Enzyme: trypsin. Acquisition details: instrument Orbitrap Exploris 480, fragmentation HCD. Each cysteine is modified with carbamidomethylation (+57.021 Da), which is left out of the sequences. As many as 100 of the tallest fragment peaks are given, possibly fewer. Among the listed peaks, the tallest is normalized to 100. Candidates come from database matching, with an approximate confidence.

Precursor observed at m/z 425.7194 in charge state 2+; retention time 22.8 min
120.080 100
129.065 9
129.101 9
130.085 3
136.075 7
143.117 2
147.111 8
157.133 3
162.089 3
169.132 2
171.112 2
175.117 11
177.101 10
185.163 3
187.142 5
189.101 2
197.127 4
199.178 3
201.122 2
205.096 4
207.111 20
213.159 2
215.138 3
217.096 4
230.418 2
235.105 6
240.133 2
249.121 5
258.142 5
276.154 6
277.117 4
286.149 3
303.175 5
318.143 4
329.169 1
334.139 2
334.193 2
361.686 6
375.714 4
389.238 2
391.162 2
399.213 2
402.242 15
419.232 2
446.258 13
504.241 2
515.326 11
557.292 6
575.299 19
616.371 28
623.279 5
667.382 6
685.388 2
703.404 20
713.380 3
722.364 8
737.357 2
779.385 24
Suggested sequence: AGFEAVEK
How sure: 99%
Matched intensity: 55%; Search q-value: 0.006; Neutral mass: 849.424 Da
Peak identities:
mz,ion
120.080,immonium F
779.385,y7
575.299,y5
446.258,y4
177.101,internal GF-CO
129.065,b2
129.101,y1-H2O
147.111,y1
722.364,y6
276.154,y2
361.686,y6(2+)
557.292,y5-H2O
258.142,y2-H2O
249.121,internal FE-CO
277.117,internal FE
205.096,internal GF
130.085,y1-NH3
334.139,internal GFE
143.117,internal AV-CO
171.112,internal AV